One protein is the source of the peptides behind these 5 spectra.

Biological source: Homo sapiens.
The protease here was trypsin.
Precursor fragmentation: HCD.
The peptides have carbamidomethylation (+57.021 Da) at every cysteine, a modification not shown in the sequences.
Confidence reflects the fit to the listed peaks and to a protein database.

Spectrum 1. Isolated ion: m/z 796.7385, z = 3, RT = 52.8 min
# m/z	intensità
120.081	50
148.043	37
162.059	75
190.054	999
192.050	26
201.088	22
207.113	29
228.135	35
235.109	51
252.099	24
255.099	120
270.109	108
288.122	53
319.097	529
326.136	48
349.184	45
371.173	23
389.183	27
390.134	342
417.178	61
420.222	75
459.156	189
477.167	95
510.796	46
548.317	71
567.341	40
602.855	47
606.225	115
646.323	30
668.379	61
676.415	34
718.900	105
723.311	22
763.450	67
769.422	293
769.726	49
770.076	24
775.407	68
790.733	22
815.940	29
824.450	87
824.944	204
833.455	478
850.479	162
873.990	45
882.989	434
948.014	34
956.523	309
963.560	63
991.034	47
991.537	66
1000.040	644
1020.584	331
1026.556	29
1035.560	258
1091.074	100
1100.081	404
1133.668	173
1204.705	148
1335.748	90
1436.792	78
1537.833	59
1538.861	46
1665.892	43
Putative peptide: [+42.0106]-M[+15.9949]EASFVQTTMALGLSSKKASSR
Chance of being right: 0.99
Fragment matches: 190.054 = b1 | 1000.040 = y19 2+ | 319.097 = b2 | 833.455 = y16 2+ | 882.989 = y17 2+ | 1100.081 = y21 2+ | 390.134 = b3 | 1020.584 = y10 | 956.523 = y18 2+ | 769.422 = y15 2+ | 1035.560 = y20 2+ | 824.944 = y16-NH3 2+ | 459.156 = b4-H2O | 1133.668 = y11 | 850.479 = y8 | 1204.705 = y12 | 255.099 = b2-CH4SO | 606.225 = b5-H2O | 270.109 = int(EAS-H2O) | 718.900 = y14 2+ | 1091.074 = y21-H2O 2+ | 477.167 = b4 | 1335.748 = y13 | 824.450 = y16-H2O 2+ | 1436.792 = y14 | 420.222 = y4 | 162.059 = a1 | 548.317 = y5 | 775.407 = p-CH4SO 3+ | 763.450 = y7 | 991.537 = y19-H2O 2+ M+1 | 963.560 = y9 | 668.379 = y13 2+ | 1537.833 = y15 | 288.122 = int(EAS) | 235.109 = int(SF) | 120.081 = imm F | 326.136 = b3-CH4SO | 602.855 = y12 2+ | 991.034 = y19-H2O 2+ | 510.796 = y10 2+ | 873.990 = y17-H2O 2+ | 349.184 = y3 | 1665.892 = y16 | 567.341 = y11 2+ | 228.135 = int(VQ) | 948.014 = y18-NH3 2+ | 676.415 = y6 | 207.113 = int(SF-CO) | 1026.556 = y20-H2O 2+ | 201.088 = int(EA) | 723.311 = b6 | 790.733 = p-H2O 3+

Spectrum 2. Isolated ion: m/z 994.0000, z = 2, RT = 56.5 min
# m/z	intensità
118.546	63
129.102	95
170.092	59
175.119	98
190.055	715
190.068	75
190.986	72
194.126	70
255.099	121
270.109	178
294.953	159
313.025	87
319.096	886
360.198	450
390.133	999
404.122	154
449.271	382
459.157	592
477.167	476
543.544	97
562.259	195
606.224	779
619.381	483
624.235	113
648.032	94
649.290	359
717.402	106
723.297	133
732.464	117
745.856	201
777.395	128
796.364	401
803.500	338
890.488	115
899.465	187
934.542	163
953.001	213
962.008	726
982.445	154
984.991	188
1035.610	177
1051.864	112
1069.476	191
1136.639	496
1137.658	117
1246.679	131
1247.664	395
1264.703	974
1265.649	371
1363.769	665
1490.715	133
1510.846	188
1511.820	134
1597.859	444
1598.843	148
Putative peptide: [+42.0106]-M[+15.9949]EASFVQTTMALGLSSKK
Chance of being right: 0.99
Fragment matches: 390.133 = b3 | 1264.703 = y12 | 319.096 = b2 | 606.224 = b5-H2O | 962.008 = p-CH4SO 2+ | 190.055 = b1 | 1363.769 = y13 | 459.157 = b4-H2O | 1136.639 = y11 | 619.381 = y6 | 477.167 = b4 | 1597.859 = y15 | 1247.664 = y12-NH3 | 449.271 = y4 | 803.500 = y8 | 1510.846 = y14 | 984.991 = p-H2O 2+ | 899.465 = y17 2+ | 934.542 = y9 | 723.297 = b6 | 1246.679 = y12-H2O | 255.099 = b2-CH4SO | 732.464 = y7 | 624.235 = b5 | 129.102 = y1-H2O

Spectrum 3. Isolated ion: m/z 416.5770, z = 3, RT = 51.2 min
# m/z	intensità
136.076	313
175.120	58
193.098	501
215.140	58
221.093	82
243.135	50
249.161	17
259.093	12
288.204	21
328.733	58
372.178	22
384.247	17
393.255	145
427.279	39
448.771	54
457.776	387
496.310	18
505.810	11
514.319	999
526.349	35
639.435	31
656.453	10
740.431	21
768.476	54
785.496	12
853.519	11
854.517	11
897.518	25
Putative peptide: GYLEELVRLR
Chance of being right: 0.99
Fragment matches: 514.319 = y8 2+ | 193.098 = a2 | 457.776 = y7 2+ | 136.076 = imm Y | 393.255 = y6 2+ | 221.093 = b2 | 175.120 = y1 | 215.140 = int(LE-CO) | 328.733 = y5 2+ | 448.771 = y7-H2O 2+ | 768.476 = y6-NH3 | 243.135 = int(LE) | 427.279 = y3-NH3 | 526.349 = y4-NH3 | 639.435 = y5-NH3 | 897.518 = y7-NH3 | 372.178 = int(LEE) | 288.204 = y2 | 384.247 = y6-H2O 2+ | 785.496 = y6 | 259.093 = int(EE) | 505.810 = y8-NH3 2+ | 656.453 = y5

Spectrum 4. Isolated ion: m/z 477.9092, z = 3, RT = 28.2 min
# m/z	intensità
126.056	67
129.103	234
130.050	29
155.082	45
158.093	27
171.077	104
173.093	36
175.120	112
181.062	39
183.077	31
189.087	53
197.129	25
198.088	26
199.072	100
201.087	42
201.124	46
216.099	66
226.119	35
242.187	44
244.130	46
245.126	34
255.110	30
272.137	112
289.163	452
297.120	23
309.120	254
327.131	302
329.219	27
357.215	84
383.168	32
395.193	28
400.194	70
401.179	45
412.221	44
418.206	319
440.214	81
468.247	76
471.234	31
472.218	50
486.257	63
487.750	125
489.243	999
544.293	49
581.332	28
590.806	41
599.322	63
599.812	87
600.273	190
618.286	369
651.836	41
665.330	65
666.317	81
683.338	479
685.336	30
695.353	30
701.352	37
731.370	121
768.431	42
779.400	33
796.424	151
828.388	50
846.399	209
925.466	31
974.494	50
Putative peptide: ESQLKDLEAENR
Chance of being right: 0.99
Fragment matches: 489.243 = y4 | 683.338 = b6-H2O | 289.163 = y2 | 618.286 = y5 | 418.206 = y3 | 327.131 = b3-H2O | 846.399 = y7 | 600.273 = y5-H2O | 796.424 = b7-H2O | 487.750 = y8 2+ | 731.370 = y6 | 175.120 = y1 | 272.137 = y2-NH3 | 199.072 = b2-H2O | 599.812 = y10-NH3 2+ | 357.215 = int(LKD) | 440.214 = b4-H2O | 400.194 = y3-H2O | 216.099 = int(SQ) | 599.322 = y10-H2O 2+ | 486.257 = int(KDLE) | 189.087 = a2 | 828.388 = y7-H2O | 974.494 = y8 | 472.218 = y4-NH3 | 544.293 = y9 2+ | 244.130 = int(KD) | 401.179 = y3-NH3 | 242.187 = int(LK) | 201.087 = int(EA) | 651.836 = y11 2+ | 701.352 = b6 | 173.093 = int(EA-CO) | 245.126 = y4 2+ | 183.077 = int(EA-H2O) | 925.466 = b8-H2O | 471.234 = y4-H2O | 158.093 = y1-NH3 | 198.088 = int(SQ-H2O)

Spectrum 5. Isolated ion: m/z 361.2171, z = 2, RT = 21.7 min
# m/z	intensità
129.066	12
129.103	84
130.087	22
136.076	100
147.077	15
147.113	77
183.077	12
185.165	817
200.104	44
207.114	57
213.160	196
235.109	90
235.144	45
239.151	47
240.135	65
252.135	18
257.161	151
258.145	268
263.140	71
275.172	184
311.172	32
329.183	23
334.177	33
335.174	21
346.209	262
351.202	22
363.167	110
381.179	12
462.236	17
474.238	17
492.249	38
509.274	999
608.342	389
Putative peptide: IVYAQK
Chance of being right: 0.99
Fragment matches: 509.274 = y4 | 185.165 = a2 | 608.342 = y5 | 258.145 = y2-NH3 | 346.209 = y3 | 213.160 = b2 | 275.172 = y2 | 257.161 = y2-H2O | 363.167 = int(YAQ) | 136.076 = imm Y | 235.109 = int(YA) | 129.103 = y1-H2O | 147.113 = y1 | 263.140 = int(VY) | 207.114 = int(YA-CO) | 235.144 = int(VY-CO) | 200.104 = int(AQ) | 492.249 = y4-NH3 | 334.177 = int(VYA) | 329.183 = y3-NH3 | 130.087 = y1-NH3 | 462.236 = int(VYAQ)

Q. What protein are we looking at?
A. RUN domain-containing protein 3A (RUNDC3A, Q59EK9).

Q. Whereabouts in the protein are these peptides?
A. MEASFVQTTMALGLSSKK (1-18), MEASFVQTTMALGLSSKKASSR (1-22), IVYAQK (260-265), GYLEELVRLR (266-275), ESQLKDLEAENR (276-287).

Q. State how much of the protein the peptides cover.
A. 50 of 446 residues (11%).